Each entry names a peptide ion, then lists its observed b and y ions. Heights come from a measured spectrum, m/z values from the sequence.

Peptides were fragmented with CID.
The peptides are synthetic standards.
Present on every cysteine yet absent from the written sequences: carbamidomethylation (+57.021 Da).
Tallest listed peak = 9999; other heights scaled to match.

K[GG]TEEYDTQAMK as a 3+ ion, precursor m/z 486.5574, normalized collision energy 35
[147.113,1300] (y1)
[175.099,500] (y3 2+)
[239.128,100] (y4 2+)
[278.153,2199] (y2)
[289.652,1899] (y5 2+)
[301.643,1000] (b4 2+)
[344.193,1100] (b2)
[347.165,2300] (y6 2+)
[349.190,2600] (y3)
[383.174,3401] (b5 2+)
[428.697,4599] (y7 2+)
[440.688,6801] (b6 2+)
[473.235,2600] (b3)
[477.249,7597] (y4)
[491.212,300] (b7 2+)
[493.218,200] (y8 2+)
[555.241,2300] (b8 2+)
[557.740,800] (y9 2+)
[578.297,5698] (y5)
[590.759,3899] (b9 2+)
[602.278,9999] (b4)
[608.264,800] (y10 2+)
[656.280,9599] (b10 2+)
[693.324,7499] (y6)
[765.341,2300] (b5)
[856.387,600] (y7)
[880.368,700] (b6)
[1180.512,100] (b9)

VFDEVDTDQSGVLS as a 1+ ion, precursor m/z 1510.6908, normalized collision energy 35
[590.282,200] (b5)
[705.309,300] (b6)
[806.357,700] (b7)
[921.384,1500] (b8)
[1049.442,1500] (b9)
[1136.474,1300] (b10)
[1149.527,100] (y11)
[1193.496,1899] (b11)
[1264.554,1000] (y12)
[1292.564,9501] (b12)
[1405.648,9999] (b13)

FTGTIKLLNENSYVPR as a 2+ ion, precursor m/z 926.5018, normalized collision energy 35
[272.172,700] (y2)
[371.240,900] (y3)
[407.193,400] (b4)
[520.277,600] (b5)
[534.303,500] (y4)
[621.336,900] (y5)
[648.372,500] (b6)
[666.867,1899] (y11 2+)
[723.409,1000] (y12 2+)
[735.378,2400] (y6)
[761.456,2400] (b7)
[773.933,300] (y13 2+)
[802.444,1800] (y14 2+)
[852.968,700] (y15 2+)
[864.421,2199] (y7)
[874.540,2400] (b8)
[978.464,7597] (y8)
[988.583,600] (b9)
[1091.548,9398] (y9)
[1117.625,700] (b10)
[1204.632,9999] (y10)
[1231.668,300] (b11)
[1318.700,200] (b12)
[1332.727,5600] (y11)
[1445.811,800] (y12)
[1481.763,500] (b13)
[1546.859,200] (y13)
[1580.832,1700] (b14)
[1603.880,200] (y14)

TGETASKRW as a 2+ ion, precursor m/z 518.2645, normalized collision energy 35
[159.076,2585] (b2)
[205.097,862] (y1)
[288.119,4311] (b3)
[288.666,345] (y4 2+)
[324.185,690] (y5 2+)
[338.169,345] (b7 2+)
[361.198,3276] (y2)
[374.709,7070] (y6 2+)
[389.167,1897] (b4)
[416.220,8276] (b8 2+)
[439.230,7411] (y7 2+)
[460.204,3964] (b5)
[467.741,5517] (y8 2+)
[489.293,3620] (y3)
[547.236,1207] (b6)
[576.325,9999] (y4)
[647.362,8276] (y5)
[748.410,8964] (y6)
[831.432,517] (b8)
[877.453,862] (y7)

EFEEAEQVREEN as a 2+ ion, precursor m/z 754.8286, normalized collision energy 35
[262.103,400] (y2)
[277.118,300] (b2)
[387.691,800] (y6 2+)
[391.146,600] (y3)
[406.161,600] (b3)
[535.203,1000] (b4)
[547.247,9999] (y4)
[559.759,600] (b9 2+)
[606.241,1600] (b5)
[616.773,1800] (y10 2+)
[624.281,1100] (b10 2+)
[646.315,4499] (y5)
[688.802,9901] (b11 2+)
[690.307,3000] (y11 2+)
[735.283,2300] (b6)
[774.374,3000] (y6)
[863.342,2600] (b7)
[903.417,2400] (y7)
[962.410,4899] (b8)
[974.454,1700] (y8)
[1103.496,700] (y9)
[1118.511,2199] (b9)
[1232.539,400] (y10)
[1247.554,1000] (b10)
[1376.596,900] (b11)

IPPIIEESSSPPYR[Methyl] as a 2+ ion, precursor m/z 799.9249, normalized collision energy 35
[308.197,200] (b3)
[421.281,700] (b4)
[449.251,200] (y3)
[534.365,800] (b5)
[546.303,5497] (y4)
[633.336,1500] (y5)
[663.408,600] (b6)
[694.856,1200] (y12 2+)
[720.367,1200] (y6)
[743.383,9999] (y13 2+)
[792.450,400] (b7)
[807.400,900] (y7)
[879.482,500] (b8)
[936.442,1200] (y8)
[966.514,600] (b9)
[1053.546,1700] (b10)
[1065.485,2099] (y9)
[1150.599,100] (b11)
[1178.569,1500] (y10)
[1291.653,300] (y11)
[1388.706,3100] (y12)
[1410.715,400] (b13)

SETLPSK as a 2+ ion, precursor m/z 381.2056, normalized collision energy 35
[217.082,4899] (b2)
[318.130,600] (b3)
[331.198,1500] (y3)
[431.214,400] (b4)
[444.282,900] (y4)
[528.266,100] (b5)
[545.329,9999] (y5)

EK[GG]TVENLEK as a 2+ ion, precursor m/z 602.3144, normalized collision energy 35
[276.155,3100] (y2)
[286.656,300] (b4 2+)
[316.666,300] (y5 2+)
[366.200,100] (y6 2+)
[372.188,1999] (b2)
[389.239,1999] (y3)
[408.198,200] (b6 2+)
[416.724,500] (y7 2+)
[473.235,1100] (b3)
[503.282,5200] (y4)
[529.262,1200] (b8 2+)
[537.793,2300] (y8 2+)
[572.304,900] (b4)
[632.325,4499] (y5)
[701.346,900] (b5)
[731.393,3300] (y6)
[815.389,700] (b6)
[832.441,9999] (y7)
[928.473,2300] (b7)
[1057.516,2099] (b8)
[1074.579,200] (y8)